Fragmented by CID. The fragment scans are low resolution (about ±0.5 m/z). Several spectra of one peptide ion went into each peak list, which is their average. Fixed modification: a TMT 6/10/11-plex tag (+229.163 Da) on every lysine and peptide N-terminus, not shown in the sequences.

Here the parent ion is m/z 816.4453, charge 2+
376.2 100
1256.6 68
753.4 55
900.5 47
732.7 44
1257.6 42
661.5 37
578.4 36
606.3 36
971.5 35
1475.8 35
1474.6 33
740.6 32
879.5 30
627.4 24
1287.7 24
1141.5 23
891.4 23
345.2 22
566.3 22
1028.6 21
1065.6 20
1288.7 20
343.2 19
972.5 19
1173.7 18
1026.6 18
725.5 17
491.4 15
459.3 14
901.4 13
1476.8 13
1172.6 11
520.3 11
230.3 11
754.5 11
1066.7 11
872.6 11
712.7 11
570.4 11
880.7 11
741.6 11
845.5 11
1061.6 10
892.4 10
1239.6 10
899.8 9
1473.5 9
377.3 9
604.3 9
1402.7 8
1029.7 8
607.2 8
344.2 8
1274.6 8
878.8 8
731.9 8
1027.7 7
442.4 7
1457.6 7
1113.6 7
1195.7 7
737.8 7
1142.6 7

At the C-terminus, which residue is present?
Lysine [K].

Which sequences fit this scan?
- DNFFFAGIDK	very strong

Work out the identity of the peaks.
376.2 = y1+, 1256.6 = b9+, 753.4 = b4+, 900.5 = b5+, 732.7 = y5+, 1257.6 = b9+ isotope, 661.5 = y4+, 578.4 = a3+, 606.3 = b3+, 971.5 = b6+, 879.5 = y6+, 1287.7 = y9+, 1141.5 = b8+, 345.2 = b1+, 1028.6 = b7+, 1288.7 = y9+ isotope, 972.5 = b6+ isotope, 1173.7 = y8+, 1026.6 = y7+, 725.5 = a4+, 491.4 = y2+, 459.3 = b2+, 901.4 = b5+ isotope, 754.5 = b4+ isotope, 880.7 = y6+ isotope, 1239.6 = b9-NH3+, 377.3 = y1+ isotope, 604.3 = y3+, 1029.7 = b7+ isotope, 607.2 = b3+ isotope, 1027.7 = y7+ isotope, 442.4 = b2-NH3+, 1113.6 = a8+, 1142.6 = b8+ isotope

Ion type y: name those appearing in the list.
y1, y2, y3, y4, y5, y6, y7, y8 and y9.

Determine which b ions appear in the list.
b1, b2, b3, b4, b5, b6, b7, b8 and b9.

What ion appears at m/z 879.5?
The peak at m/z 879.5 is assigned to y6+, which represents the last 6 residues (FAGIDK), charge 1+.